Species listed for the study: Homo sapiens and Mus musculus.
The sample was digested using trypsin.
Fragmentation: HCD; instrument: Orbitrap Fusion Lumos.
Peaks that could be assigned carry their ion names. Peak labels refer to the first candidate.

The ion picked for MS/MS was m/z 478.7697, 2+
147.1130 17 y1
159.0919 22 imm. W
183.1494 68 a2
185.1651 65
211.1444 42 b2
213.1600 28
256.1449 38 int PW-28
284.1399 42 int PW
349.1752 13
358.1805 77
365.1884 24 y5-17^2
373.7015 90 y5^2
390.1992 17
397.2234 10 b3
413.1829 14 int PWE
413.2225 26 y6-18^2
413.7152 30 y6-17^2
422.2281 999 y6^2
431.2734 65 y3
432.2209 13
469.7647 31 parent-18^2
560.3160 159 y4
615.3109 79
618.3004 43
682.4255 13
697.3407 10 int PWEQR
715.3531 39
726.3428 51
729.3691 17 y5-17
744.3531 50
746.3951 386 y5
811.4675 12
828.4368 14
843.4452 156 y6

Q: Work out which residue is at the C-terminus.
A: K, that is, lysine.

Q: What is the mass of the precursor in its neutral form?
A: 955.525 Da. Working: subtract the proton mass 1.00728 from the m/z, then multiply by 2.

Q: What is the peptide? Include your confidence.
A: LPWEQRK, firm, 99%

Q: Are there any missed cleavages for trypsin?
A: 1 missed, following R6.

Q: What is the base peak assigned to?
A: m/z 422.2281, ion y6^2, the last 6 residues (PWEQRK), charge 2+.